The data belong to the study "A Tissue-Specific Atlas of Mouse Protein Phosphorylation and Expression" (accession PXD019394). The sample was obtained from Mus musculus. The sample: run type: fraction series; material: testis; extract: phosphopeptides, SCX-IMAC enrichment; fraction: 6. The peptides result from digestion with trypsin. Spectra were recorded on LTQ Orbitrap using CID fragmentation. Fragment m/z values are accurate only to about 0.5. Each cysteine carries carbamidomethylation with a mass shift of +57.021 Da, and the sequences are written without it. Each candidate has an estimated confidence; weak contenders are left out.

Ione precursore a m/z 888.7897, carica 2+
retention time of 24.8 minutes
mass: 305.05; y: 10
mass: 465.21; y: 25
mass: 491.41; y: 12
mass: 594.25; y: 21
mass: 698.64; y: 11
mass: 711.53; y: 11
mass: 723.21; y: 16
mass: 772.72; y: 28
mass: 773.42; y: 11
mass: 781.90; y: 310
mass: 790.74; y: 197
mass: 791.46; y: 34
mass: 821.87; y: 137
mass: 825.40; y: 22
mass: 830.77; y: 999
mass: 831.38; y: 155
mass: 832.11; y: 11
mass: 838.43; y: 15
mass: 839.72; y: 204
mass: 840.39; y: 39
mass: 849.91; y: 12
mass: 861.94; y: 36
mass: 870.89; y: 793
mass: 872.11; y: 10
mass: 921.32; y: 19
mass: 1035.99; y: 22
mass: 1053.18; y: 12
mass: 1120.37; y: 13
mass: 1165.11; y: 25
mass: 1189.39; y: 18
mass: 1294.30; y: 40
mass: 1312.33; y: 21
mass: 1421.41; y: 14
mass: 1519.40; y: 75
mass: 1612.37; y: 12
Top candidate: EKTMS[+79.9663]S[+79.9663]DDEECSAK
Match probability: 0.60
Close rivals: EKT[+79.9663]MSS[+79.9663]DDEECSAK - 0.25; none of these - 0.15
Measured neutral mass: 1775.565 Da
Labelled peaks under the best match: y4 = 465.21 | y5 = 594.25 | y6 = 723.21 | y12 = 1519.40 | b10 = 1312.33 | y10-H3PO4 = 1189.39 | y12-H3PO4 = 1421.41 | b10-H2O = 1294.30 | p-H3PO4(2+) = 839.72